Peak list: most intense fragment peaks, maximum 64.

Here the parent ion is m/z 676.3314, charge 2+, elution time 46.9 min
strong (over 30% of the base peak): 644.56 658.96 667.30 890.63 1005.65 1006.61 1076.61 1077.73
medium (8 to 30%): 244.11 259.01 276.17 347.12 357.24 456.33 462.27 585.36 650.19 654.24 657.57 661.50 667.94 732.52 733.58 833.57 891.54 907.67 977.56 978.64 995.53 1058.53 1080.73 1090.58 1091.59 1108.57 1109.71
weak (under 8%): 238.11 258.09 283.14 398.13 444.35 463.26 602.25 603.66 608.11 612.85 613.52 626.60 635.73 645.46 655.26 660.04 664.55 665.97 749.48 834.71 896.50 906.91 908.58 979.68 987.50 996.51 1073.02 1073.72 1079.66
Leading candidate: M[Oxidation]QADGTFEVLPK
Confidence: 0.99
Formula: C59H94N14O20S
Monoisotopic mass: 1350.6490 Da
Intensity explained: 64%
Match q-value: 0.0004
Protein: Small ribosomal subunit protein uS2 (rpsB, A0A1M5YT62)
Location: 120-131
Protein's organism: Butyrivibrio fibrisolvens
Measured neutral mass: 1350.648 Da
Residues whose order the peaks leave open: M1-Q2, P11-K12
Assignments: 244.11 (y2), 357.24 (y3), 456.33 (y4), 585.36 (y5), 732.52 (y6), 833.57 (y7), 890.63 (y8), 1005.65 (y9), 1076.61 (y10), 276.17 (b2), 347.12 (b3), 462.27 (b4), 896.50 (b8), 995.53 (b9), 1108.57 (b10), 987.50 (y9-18), 1058.53 (y10-18), 258.09 (b2-18), 259.01 (b2-17), 444.35 (b4-18), 602.25 (b6-18), 749.48 (b7-18), 977.56 (b9-18), 1090.58 (b10-18), 667.30 (precursor-18^2+), 733.58 (y6 13C), 834.71 (y7 13C), 891.54 (y8 13C), 996.51 (b9 13C), 1006.61 (y9 13C), 1077.73 (y10 13C), 1109.71 (b10 13C)

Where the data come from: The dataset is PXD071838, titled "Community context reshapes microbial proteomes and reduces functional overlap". Seven gut bacterial species were grown in YCFA medium with wheat straw fiber or fructose as single cultures, pairwise cultures and four-member consortia to test how community partners reshape each species' proteome. Cell pellets and culture supernatants were profiled by GeLC-MS/MS or fractionated shotgun proteomics. Proteins were proteolysed with trypsin. Spectra were acquired by CID fragmentation. Low-resolution MS/MS; allow 0.5 m/z on fragment masses.